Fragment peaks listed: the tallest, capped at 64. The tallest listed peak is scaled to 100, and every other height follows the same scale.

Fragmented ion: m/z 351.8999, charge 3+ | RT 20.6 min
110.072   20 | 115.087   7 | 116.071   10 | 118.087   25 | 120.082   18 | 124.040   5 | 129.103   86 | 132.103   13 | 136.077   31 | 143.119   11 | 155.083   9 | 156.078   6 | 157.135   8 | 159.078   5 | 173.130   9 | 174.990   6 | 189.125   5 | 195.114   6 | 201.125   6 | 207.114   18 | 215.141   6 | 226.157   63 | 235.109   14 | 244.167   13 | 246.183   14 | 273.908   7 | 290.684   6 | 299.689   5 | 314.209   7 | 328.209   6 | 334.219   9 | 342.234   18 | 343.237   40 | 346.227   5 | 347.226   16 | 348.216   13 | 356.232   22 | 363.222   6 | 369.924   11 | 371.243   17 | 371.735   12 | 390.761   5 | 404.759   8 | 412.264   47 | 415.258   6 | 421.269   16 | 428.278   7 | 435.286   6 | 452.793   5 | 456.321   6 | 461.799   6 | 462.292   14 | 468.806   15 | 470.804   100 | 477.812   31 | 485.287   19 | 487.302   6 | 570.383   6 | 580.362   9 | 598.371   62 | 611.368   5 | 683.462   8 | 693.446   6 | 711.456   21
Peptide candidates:
  IAREKLPKV 99%
Modifications: none
Theoretical neutral mass: 1052.6706 Da
Share of listed intensity explained: 41%
Protein's organism: Homo sapiens
Neutral mass: 1052.678 Da
Annotated peaks: 470.804 is y8++ | 598.371 is b5 | 343.237 is y3 | 118.087 is y1 | 356.232 is b6++ | 711.456 is b6 | 485.287 is int AREK | 347.226 is b6-H2O++ | 468.806 is b8++ | 246.183 is y2 | 462.292 is y8-NH3++ | 580.362 is b5-H2O | 683.462 is a6 | 157.135 is a2 | 404.759 is b7++ | 461.799 is y8-H2O++ | 435.286 is y7++ | 290.684 is b5-H2O++ | 693.446 is b6-H2O | 456.321 is y4 | 346.227 is precursor-NH3+++ | 299.689 is b5++

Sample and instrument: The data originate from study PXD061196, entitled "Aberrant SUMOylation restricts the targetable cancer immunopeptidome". The sample is from Homo sapiens. Recorded for this sample: strain: Karpas-1106P; material: cells (cell line); health: primary mediastinal large B-cell lymphoma; extract: HLA class-I bound peptides (W6/32 immunopurification). There was no protease digestion in this experiment. Instrument and fragmentation method: Q Exactive, HCD.